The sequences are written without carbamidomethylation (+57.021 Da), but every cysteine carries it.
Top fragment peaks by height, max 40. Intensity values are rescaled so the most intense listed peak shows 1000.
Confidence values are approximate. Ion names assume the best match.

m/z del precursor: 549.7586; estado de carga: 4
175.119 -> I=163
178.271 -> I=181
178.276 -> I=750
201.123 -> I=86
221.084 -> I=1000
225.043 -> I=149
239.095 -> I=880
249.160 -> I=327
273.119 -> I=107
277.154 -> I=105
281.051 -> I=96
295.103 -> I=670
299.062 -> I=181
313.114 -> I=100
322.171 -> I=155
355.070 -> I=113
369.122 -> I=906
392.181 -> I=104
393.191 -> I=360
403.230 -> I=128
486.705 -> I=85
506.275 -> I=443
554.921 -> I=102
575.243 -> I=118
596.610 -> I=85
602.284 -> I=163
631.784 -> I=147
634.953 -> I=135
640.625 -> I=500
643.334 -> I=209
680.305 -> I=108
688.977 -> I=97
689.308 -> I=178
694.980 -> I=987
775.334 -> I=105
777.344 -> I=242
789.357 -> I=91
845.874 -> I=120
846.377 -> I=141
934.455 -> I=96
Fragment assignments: 175.12 = y1 +R; 393.19 = y3 +SM; 506.28 = y4 +L; 643.33 = y5 +H; 322.17 = y5^2; 934.46 = y7 +YQ; 789.36 = y12^2; 846.38 = y13^2 +N; 602.28 = y14^3 +L; 640.63 = y15^3 +D; 694.98 = y16^3 +Y; 277.15 = b2 +IY; 392.18 = b3 +D; 845.87 = b13^2; 249.16 = a2
Best match: IYDLNTIYIDYQHLSMR + a calcium ion in place of two protons (+37.947 Da) (site open)
Chance of being right: 90%
Protein match: DNA replication licensing factor MCM6 (MCM6, P53091); Protein positions: 145-161; Precursor neutral mass: 2195.005 Da

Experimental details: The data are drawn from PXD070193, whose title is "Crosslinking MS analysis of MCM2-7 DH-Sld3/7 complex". The sample was taken from Saccharomyces cerevisiae. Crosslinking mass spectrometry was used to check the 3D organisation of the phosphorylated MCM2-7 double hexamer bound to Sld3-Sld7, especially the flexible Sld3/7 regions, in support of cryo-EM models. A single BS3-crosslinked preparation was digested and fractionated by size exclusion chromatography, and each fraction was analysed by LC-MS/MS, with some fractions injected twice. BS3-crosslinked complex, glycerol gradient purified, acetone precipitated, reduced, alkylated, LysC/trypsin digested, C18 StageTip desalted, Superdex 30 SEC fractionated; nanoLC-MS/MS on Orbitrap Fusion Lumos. Conditions of this sample: run type: fraction series; material: purified MCM2-7 double hexamer-Sld3/Sld7 protein complex; treatment: BS3 crosslinking; dose: 5 mM BS3; extract: tryptic peptides, size exclusion enriched crosslinked peptides; fraction: SEC fraction 9. Digestion protease: trypsin. The experiment used Orbitrap Fusion Lumos as its mass spectrometer.